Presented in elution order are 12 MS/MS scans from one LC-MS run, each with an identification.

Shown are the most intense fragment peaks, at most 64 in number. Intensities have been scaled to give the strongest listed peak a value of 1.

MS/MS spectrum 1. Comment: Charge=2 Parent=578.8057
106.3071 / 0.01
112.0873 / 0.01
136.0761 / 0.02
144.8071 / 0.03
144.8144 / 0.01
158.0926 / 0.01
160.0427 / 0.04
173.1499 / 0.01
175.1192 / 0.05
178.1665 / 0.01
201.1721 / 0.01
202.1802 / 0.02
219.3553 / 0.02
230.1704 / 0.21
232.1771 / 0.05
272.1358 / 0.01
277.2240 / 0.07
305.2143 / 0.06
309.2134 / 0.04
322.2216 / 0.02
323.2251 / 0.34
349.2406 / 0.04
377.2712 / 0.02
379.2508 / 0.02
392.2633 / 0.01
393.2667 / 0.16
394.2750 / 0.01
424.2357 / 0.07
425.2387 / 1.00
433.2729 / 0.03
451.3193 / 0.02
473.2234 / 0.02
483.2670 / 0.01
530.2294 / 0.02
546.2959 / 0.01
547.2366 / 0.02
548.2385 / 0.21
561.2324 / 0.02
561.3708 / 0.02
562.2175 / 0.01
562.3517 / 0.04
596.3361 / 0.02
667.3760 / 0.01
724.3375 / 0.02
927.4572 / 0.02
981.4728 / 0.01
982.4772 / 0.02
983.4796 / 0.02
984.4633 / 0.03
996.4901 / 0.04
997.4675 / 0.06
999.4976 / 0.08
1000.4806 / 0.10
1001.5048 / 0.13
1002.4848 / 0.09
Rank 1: [TMTpro]-QYANSNR (confidence 90%)
PTMs: a TMTpro tag on the N-terminus
Elemental formula: C42[13C]7H78N14[15N]2O16
Order not shown by the fragments: N4-N6
Peak identities:
112.0873,imm R-NH3
136.0761,imm Y
158.0926,y1-NH3+
175.1192,y1+
272.1358,y2-NH3+
305.2143,tag ion
433.2729,b1+
596.3361,b2+
667.3760,b3+
724.3375,y6+

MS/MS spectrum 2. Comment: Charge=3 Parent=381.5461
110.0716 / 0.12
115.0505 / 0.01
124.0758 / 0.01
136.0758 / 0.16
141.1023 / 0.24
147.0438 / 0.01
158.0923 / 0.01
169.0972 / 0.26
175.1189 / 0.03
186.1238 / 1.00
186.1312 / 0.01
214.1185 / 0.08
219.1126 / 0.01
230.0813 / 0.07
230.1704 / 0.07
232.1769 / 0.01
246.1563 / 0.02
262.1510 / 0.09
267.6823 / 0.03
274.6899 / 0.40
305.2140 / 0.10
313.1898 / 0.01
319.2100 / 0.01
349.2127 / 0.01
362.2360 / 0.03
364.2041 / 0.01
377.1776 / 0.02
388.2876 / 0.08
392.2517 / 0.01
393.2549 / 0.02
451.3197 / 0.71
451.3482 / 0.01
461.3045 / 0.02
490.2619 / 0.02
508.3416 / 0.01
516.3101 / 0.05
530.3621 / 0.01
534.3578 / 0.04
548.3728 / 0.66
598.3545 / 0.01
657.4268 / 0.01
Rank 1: [TMTpro]-GPGHIDSR (confidence 90%)
PTMs: a TMTpro tag on the N-terminus
Elemental formula: C42[13C]7H80N14[15N]2O15
Order not shown by the fragments: P2-G3
Peak identities:
110.0716,imm H
158.0923,y1-NH3+
175.1189,y1+
262.1510,y2+
305.2140,tag ion
362.2360,b1+
377.1776,y3+
490.2619,y4+
516.3101,b3+

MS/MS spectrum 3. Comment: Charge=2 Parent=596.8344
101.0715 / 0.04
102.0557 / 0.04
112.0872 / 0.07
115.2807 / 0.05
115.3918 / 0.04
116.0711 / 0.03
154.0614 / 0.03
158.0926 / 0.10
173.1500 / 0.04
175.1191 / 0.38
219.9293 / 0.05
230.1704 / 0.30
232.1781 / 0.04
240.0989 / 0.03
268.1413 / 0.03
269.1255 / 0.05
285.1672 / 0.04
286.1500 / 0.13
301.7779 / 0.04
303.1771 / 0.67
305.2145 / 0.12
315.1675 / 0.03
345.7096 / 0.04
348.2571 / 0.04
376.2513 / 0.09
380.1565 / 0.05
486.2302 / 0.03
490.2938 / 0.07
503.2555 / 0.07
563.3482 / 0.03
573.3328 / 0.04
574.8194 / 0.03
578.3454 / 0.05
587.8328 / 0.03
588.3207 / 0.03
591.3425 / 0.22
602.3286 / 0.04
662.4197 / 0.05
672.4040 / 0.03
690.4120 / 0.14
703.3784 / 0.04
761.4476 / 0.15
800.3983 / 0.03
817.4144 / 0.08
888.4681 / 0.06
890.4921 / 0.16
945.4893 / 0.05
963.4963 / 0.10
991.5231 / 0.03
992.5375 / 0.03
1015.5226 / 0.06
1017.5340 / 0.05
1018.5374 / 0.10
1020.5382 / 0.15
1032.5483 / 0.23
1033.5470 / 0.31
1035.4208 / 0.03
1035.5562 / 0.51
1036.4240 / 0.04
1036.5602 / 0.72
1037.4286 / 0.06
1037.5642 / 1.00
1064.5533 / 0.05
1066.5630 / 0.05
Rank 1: [TMTpro]-ANTVAEQR (confidence 99%)
PTMs: a TMTpro tag on the N-terminus
Elemental formula: C43[13C]7H86N14[15N]2O17
Order not shown by the fragments: none
Peak identities:
101.0715,imm Q
102.0557,imm E
112.0872,imm R-NH3
158.0926,y1-NH3+
175.1191,y1+
285.1672,y2-H2O+
286.1500,y2-NH3+
303.1771,y2+
305.2145,tag ion
315.1675,int. NTV
348.2571,a1+
376.2513,b1+
486.2302,y4-NH3+
490.2938,b2+
503.2555,y4+
563.3482,a3+
573.3328,b3-H2O+
587.8328,precursor-H2O++
588.3207,precursor-NH3++
591.3425,b3+
602.3286,y5+
662.4197,a4+
672.4040,b4-H2O+
690.4120,b4+
703.3784,y6+
761.4476,b5+
800.3983,y7-NH3+
817.4144,y7+
890.4921,b6+
1018.5374,b7+

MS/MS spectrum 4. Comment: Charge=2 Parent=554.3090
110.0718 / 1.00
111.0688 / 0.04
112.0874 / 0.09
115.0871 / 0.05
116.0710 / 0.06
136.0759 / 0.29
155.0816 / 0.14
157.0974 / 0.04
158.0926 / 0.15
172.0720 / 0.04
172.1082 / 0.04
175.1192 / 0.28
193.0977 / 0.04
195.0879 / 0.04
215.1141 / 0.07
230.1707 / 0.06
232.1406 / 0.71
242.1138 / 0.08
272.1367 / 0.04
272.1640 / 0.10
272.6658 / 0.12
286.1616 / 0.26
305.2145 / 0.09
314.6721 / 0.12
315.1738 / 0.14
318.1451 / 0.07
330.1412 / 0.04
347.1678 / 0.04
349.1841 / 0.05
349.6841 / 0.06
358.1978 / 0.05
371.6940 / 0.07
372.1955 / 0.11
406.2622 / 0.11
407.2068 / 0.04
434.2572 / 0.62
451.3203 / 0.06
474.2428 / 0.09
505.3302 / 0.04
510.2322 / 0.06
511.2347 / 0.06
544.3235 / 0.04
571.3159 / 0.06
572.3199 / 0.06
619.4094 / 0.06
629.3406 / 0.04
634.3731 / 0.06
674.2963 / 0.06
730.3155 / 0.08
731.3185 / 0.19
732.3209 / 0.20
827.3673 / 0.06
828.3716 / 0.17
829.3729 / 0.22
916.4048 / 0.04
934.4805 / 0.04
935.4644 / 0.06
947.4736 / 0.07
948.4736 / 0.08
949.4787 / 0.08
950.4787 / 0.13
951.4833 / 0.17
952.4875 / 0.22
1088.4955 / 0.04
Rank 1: [TMTpro]-SLEANNR (confidence 85%)
PTMs: a TMTpro tag on the N-terminus
Elemental formula: C39[13C]7H79N13[15N]2O16
Order not shown by the fragments: S1-L2, A4-N6
Peak identities:
112.0874,imm R-NH3
158.0926,y1-NH3+
175.1192,y1+
272.1367,y2-NH3+
305.2145,tag ion
349.6841,y6-H2O++
474.2428,y4+
505.3302,b2+
634.3731,b3+

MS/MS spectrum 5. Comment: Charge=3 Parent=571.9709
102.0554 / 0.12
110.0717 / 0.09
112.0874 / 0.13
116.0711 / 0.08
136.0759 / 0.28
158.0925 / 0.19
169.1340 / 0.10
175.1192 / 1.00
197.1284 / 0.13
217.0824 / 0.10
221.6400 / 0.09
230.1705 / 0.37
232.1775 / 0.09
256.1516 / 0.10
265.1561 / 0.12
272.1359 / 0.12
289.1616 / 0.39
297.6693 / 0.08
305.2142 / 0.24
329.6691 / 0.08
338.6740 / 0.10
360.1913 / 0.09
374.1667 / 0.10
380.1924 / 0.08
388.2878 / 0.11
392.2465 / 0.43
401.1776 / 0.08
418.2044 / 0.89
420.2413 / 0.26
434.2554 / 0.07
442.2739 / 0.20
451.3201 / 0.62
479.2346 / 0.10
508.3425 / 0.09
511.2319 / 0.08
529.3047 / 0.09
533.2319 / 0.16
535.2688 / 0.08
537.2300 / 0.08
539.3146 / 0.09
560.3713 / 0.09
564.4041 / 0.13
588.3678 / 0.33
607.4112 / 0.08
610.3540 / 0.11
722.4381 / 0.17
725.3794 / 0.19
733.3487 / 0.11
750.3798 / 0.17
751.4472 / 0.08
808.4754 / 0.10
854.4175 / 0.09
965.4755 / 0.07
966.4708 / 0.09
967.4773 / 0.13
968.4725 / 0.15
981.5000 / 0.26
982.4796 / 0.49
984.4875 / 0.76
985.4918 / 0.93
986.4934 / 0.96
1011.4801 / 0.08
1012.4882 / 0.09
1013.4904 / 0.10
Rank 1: [TMTpro]-HSM[Oxidation]TEDEIK[TMTpro] (confidence 90%)
PTMs: a TMTpro tag on the N-terminus, oxidation on M3 and a TMTpro tag on K9
Elemental formula: C60[13C]14H122N14[15N]4O25S
Order not shown by the fragments: T4-E5
Peak identities:
102.0554,imm E
110.0717,imm H
221.6400,b1++
256.1516,b2-H2O++
265.1561,b2++
305.2142,tag ion
329.6691,b3-H2O++
338.6740,b3++
380.1924,b4-H2O++
442.2739,b1+
451.3201,y1+
511.2319,b6++
529.3047,b2+
564.4041,y2+
808.4754,y4+

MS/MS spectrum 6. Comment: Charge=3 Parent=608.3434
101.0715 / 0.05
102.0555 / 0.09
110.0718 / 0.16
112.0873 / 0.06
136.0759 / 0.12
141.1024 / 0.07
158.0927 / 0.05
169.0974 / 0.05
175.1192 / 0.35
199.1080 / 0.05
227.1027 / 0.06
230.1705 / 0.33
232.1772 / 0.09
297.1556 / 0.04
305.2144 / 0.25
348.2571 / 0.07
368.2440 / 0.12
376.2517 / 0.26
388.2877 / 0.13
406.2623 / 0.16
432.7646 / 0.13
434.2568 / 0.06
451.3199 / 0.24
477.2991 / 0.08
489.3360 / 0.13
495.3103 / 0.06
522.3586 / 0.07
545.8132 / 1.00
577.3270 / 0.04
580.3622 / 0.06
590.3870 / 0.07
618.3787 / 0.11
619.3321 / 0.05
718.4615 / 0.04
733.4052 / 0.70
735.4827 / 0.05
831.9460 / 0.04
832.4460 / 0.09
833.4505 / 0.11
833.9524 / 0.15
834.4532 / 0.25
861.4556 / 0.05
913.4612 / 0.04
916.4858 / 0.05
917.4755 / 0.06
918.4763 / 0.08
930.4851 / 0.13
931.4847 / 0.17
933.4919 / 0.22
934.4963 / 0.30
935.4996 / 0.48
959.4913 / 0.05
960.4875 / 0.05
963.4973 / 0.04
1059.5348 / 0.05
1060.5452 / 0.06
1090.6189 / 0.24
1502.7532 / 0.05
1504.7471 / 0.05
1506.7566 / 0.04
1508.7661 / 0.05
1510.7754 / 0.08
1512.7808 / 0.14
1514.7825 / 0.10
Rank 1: [TMTpro]-AIEDPEEGAK[TMTpro]R (confidence 99%)
PTMs: a TMTpro tag on the N-terminus and a TMTpro tag on K10
Elemental formula: C66[13C]14H133N17[15N]4O26
Order not shown by the fragments: P5-E6, G8-K10
Peak identities:
102.0555,imm E
112.0873,imm R-NH3
158.0927,y1-NH3+
175.1192,y1+
305.2144,tag ion
348.2571,a1+
368.2440,y4++
376.2517,b1+
432.7646,y5++
489.3360,b2+
545.8132,y7++
590.3870,a3+
618.3787,b3+
733.4052,b4+
735.4827,y4+
1090.6189,y7+

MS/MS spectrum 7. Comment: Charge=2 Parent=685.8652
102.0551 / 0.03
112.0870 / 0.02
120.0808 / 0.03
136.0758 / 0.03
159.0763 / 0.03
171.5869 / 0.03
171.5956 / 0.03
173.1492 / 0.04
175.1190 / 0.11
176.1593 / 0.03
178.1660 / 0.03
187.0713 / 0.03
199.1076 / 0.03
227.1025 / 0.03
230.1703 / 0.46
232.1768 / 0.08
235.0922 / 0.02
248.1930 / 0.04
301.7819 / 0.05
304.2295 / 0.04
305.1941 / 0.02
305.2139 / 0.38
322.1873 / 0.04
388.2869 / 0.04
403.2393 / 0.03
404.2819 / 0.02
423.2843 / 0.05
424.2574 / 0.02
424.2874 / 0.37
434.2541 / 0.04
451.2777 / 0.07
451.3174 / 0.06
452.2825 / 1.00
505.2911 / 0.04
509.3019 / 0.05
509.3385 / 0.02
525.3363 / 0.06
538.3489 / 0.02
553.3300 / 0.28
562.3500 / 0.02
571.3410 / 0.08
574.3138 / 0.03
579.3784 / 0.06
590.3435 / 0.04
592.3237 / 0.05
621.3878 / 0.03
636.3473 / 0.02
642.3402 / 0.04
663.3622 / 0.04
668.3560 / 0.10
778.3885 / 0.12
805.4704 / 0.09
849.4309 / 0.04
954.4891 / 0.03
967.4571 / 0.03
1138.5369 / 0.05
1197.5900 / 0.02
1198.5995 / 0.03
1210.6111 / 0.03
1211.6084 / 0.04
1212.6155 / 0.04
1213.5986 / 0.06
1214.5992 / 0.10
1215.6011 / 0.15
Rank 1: [TMTpro]-VNGYSEIER (confidence 90%)
PTMs: a TMTpro tag on the N-terminus
Elemental formula: C53[13C]7H96N14[15N]2O20
Protein's organism: Arabidopsis thaliana
Order not shown by the fragments: N2-E6, I7-E8
Peak identities:
102.0551,imm E
112.0870,imm R-NH3
136.0758,imm Y
175.1190,y1+
305.2139,tag ion
404.2819,b1+
778.3885,y6-H2O+
954.4891,b6+
967.4571,y8+

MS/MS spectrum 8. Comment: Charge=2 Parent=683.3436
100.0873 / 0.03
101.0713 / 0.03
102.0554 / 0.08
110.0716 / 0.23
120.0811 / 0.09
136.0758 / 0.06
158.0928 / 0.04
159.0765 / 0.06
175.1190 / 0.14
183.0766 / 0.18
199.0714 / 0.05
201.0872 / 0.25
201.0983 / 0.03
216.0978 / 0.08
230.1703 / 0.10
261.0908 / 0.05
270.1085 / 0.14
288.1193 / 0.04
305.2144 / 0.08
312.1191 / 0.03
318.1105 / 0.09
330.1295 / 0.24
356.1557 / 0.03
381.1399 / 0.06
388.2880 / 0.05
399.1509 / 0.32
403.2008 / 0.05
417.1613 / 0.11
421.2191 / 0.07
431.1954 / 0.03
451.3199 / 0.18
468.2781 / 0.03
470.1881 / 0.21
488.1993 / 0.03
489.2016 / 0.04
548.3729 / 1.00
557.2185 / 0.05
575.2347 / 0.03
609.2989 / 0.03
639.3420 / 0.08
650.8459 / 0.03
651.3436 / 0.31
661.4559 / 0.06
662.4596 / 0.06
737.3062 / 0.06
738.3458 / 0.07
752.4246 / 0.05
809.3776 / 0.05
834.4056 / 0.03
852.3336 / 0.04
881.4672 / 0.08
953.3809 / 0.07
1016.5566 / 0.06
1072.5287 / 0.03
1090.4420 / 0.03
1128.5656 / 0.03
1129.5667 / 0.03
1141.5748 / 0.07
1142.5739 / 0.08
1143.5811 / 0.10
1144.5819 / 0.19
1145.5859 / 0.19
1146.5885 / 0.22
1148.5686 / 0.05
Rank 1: [TMTpro]-YGNIEYM[Oxidation]R (confidence 90%)
PTMs: a TMTpro tag on the N-terminus and oxidation on M7
Elemental formula: C54[13C]7H93N13[15N]2O18S
Protein's organism: Arabidopsis thaliana
Order not shown by the fragments: G2-N3, Y6-M7
Peak identities:
102.0554,imm E
136.0758,imm Y
158.0928,y1-NH3+
175.1190,y1+
305.2144,tag ion
421.2191,y3-CH4SO+
468.2781,b1+
639.3420,b3+
651.3436,precursor-CH4SO++
752.4246,b4+
834.4056,y7-CH4SO+
881.4672,b5+
Likely co-fragmented peptide: [TMTpro]-SGC[Carbamidomethyl]EAFHTDELC[Carbamidomethyl]C[Carbamidomethyl]R (3+, m/z 682.63): b3+ 609.2989, y5+ 737.3062, b4+ 738.3458, b5+ 809.3776, y6+ 852.3336, y7+ 953.3809, y8+ 1090.4420

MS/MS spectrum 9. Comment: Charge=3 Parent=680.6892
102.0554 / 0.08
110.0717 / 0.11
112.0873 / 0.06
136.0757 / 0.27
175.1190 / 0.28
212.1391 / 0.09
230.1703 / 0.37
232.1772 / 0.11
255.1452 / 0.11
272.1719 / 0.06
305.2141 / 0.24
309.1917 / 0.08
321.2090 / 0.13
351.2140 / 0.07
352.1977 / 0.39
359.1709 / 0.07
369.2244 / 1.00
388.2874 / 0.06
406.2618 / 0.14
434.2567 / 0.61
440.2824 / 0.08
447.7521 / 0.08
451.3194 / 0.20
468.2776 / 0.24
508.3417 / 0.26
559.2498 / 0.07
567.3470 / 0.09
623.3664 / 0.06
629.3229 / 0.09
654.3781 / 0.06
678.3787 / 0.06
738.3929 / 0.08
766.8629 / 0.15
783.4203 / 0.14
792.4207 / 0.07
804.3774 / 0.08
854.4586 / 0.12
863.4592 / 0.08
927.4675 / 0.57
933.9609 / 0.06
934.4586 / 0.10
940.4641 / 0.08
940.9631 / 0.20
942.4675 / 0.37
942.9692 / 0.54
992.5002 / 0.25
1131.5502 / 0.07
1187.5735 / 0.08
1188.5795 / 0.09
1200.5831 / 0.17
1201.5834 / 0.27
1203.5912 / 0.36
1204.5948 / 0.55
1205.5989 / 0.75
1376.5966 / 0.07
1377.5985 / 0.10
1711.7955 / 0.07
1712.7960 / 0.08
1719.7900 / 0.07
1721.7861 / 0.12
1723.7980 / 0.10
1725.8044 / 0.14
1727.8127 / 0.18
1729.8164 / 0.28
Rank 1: [TMTpro]-YVSEAYERDDGK[TMTpro] (confidence 99%)
PTMs: a TMTpro tag on the N-terminus and a TMTpro tag on K12
Elemental formula: C77[13C]14H140N18[15N]4O30
Order not shown by the fragments: Y6-E7
Peak identities:
102.0554,imm E
112.0873,imm R-NH3
136.0757,imm Y
305.2141,tag ion
440.2824,a1+
447.7521,y5++
451.3194,y1+
468.2776,b1+
508.3417,y2+
567.3470,b2+
623.3664,y3+
629.3229,y8++
654.3781,b3+
738.3929,y4+
766.8629,b10++
783.4203,b4+
854.4586,b5+
Likely co-fragmented peptide: [TMTpro]-EPFNAEPPR (2+, m/z 680.86): y1+ 175.1190, y2+ 272.1719, y3+ 369.2244, b3+ 678.3787, b4+ 792.4207, b5+ 863.4592, y8+ 927.4675, b6+ 992.5002

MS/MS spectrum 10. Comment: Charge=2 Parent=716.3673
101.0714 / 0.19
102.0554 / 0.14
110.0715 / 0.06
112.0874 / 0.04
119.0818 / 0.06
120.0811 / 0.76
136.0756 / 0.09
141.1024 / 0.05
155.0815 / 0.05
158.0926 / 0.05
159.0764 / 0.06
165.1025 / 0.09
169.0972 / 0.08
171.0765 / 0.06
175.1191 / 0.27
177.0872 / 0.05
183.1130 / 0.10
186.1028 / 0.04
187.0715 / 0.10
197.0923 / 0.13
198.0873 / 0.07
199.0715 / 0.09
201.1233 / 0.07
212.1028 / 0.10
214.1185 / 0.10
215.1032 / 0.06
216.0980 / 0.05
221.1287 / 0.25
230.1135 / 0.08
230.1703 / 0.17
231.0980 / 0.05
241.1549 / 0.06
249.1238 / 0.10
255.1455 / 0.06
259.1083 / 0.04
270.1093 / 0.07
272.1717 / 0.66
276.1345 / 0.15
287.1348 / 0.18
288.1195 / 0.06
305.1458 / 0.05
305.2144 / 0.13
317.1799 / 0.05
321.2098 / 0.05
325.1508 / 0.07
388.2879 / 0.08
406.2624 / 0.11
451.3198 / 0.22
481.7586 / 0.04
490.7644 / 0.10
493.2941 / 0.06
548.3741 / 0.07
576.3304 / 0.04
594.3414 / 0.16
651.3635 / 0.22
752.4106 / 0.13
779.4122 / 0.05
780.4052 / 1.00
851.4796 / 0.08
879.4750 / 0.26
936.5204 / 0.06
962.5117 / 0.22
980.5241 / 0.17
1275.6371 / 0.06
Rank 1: [TMTpro]-TSTGEVTFQSA (confidence 99%)
PTMs: a TMTpro tag on the N-terminus
Elemental formula: C55[13C]7H99N13[15N]2O23
Order not shown by the fragments: S10-A11
Peak identities:
101.0714,imm Q
102.0554,imm E
120.0811,imm F
159.0764,y2-H2O+
177.0872,y2+
183.1130,int. VT-H2O
187.0715,int. GE
198.0873,int. QS-H2O
201.1233,int. VT
216.0980,int. QS
221.1287,int. TF-CO
249.1238,int. TF
276.1345,int. FQ
287.1348,y3-H2O+
288.1195,y3-NH3+
305.1458,y3+
305.2144,tag ion
406.2624,b1+
493.2941,b2+
576.3304,b3-H2O+
594.3414,b3+
651.3635,b4+
752.4106,a5+
780.4052,b5+
851.4796,a6+
879.4750,b6+
962.5117,b7-H2O+
980.5241,b7+

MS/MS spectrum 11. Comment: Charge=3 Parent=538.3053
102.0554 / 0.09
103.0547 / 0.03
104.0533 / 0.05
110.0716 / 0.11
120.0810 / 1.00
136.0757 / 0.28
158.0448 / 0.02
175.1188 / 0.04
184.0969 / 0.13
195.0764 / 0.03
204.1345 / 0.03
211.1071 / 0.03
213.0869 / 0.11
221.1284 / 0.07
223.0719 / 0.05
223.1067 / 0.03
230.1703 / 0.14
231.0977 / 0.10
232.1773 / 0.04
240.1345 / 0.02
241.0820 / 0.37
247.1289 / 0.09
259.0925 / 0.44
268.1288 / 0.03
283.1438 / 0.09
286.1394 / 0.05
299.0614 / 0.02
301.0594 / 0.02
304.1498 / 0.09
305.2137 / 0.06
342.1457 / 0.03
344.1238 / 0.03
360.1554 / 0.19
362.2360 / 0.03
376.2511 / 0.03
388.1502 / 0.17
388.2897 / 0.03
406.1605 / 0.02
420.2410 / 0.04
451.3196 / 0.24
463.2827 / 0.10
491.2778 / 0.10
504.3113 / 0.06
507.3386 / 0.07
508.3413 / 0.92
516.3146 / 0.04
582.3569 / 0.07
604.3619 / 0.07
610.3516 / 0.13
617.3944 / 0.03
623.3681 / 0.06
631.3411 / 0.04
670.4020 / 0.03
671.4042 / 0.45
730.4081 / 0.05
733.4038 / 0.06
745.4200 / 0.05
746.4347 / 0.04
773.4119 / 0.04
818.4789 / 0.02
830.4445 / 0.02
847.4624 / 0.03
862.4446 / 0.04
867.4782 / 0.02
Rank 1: [TMTpro]-AQLEHVDEVLR (confidence 90%)
PTMs: a TMTpro tag on the N-terminus
Elemental formula: C64[13C]7H118N18[15N]2O22
Order not shown by the fragments: E8-L10
Peak identities:
102.0554,imm E
110.0716,imm H
175.1188,y1+
305.2137,tag ion
376.2511,b1+
504.3113,b2+
516.3146,y4+
617.3944,b3+
631.3411,y5+
730.4081,y6+
746.4347,b4+

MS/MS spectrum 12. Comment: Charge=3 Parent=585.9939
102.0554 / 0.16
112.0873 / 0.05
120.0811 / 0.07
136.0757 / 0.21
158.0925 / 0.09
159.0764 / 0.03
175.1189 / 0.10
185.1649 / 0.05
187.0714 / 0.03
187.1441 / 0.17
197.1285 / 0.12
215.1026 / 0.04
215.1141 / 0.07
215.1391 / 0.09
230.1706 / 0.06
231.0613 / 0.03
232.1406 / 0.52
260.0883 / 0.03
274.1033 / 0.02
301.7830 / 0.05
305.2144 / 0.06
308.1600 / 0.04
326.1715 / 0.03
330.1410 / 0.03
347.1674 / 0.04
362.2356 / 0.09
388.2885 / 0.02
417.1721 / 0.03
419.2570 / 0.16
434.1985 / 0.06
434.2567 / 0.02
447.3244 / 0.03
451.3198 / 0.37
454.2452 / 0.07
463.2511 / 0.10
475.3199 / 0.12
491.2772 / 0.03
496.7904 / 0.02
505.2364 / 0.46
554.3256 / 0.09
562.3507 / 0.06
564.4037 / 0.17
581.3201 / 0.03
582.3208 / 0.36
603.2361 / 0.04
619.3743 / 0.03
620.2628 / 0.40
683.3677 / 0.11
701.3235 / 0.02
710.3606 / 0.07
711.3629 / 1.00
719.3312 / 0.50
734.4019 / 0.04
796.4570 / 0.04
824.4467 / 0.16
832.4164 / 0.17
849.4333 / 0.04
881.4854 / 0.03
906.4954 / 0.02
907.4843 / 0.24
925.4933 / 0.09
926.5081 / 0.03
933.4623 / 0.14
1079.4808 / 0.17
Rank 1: [TMTpro]-GISGDDDDLLK[TMTpro] (confidence 90%)
PTMs: a TMTpro tag on the N-terminus and a TMTpro tag on K11
Elemental formula: C63[13C]14H128N14[15N]4O27
Order not shown by the fragments: none
Peak identities:
305.2144,tag ion
362.2356,b1+
447.3244,a2+
451.3198,y1+
475.3199,b2+
562.3507,b3+
564.4037,y2+
619.3743,b4+
734.4019,b5+
849.4333,b6+
1079.4808,b8+

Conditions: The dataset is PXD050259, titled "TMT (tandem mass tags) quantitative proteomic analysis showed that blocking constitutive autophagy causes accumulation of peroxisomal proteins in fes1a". Sample organism: Arabidopsis thaliana. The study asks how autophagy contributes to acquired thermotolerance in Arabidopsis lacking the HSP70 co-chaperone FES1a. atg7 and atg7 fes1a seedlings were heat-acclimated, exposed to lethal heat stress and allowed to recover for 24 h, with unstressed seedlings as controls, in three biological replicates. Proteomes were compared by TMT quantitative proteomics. Conditions of this sample: material: seedlings; medium: MS solid medium. The sample was digested using trypsin. The measurements used Q Exactive HF as the mass spectrometer and HCD for fragmentation.